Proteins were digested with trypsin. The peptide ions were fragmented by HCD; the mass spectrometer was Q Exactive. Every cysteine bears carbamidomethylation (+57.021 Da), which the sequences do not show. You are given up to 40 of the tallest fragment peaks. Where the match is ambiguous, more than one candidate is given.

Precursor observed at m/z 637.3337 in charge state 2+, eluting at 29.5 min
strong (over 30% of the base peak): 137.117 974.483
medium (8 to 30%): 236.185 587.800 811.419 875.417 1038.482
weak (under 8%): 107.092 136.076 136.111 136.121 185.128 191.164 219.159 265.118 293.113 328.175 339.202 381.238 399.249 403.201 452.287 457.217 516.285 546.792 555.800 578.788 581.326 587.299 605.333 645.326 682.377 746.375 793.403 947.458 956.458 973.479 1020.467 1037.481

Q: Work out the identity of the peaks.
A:
185.13	y1 +R[Label:13C(6)15N(4)]
403.20	y3 +AM[Oxidation]
516.29	y4 +L
645.33	y5 +E
746.38	y6 +T
875.42	y7 +E
1038.48	y8 +Y
587.80	y9^2 +K[Label:13C(6)15N(2)]
236.19	b2 +VK[Label:13C(6)15N(2)]
399.25	b3 +Y
339.20	y3-64
452.29	y4-64
581.33	y5-64
682.38	y6-64
811.42	y7-64
974.48	y8-64
1020.47	y8-18
555.80	y9-64^2
578.79	y9-18^2
219.16	b2-17
381.24	b3-18
605.33	precursor-64^2
136.08	imm. Y

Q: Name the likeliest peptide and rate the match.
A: VK[Label:13C(6)15N(2)]YETELAM[Oxidation]R[Label:13C(6)15N(4)] 0.99

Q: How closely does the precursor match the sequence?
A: Calculated m/z 637.3324 implies an error of +2.0 ppm.